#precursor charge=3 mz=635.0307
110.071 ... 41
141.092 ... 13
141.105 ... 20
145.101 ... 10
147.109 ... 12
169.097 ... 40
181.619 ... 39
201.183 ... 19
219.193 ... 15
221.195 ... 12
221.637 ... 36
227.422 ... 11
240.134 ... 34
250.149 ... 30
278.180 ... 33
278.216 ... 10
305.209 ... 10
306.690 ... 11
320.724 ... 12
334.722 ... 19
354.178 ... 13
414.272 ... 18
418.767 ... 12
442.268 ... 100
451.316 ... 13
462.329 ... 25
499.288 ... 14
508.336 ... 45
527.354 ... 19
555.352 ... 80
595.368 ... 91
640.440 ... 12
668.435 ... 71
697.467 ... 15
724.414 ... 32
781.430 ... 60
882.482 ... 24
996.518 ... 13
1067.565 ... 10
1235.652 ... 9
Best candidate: no confident match
Observed mass: 1902.070 Da

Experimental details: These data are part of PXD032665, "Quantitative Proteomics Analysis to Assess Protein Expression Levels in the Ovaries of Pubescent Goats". The sample comes from Capra hircus. Conditions of this sample: strain: Anhui white goat; material: ovary; itraq mix: prepubertal and pubertal ovaries. The proteins were cleaved with trypsin. Instrument: Q Exactive HF.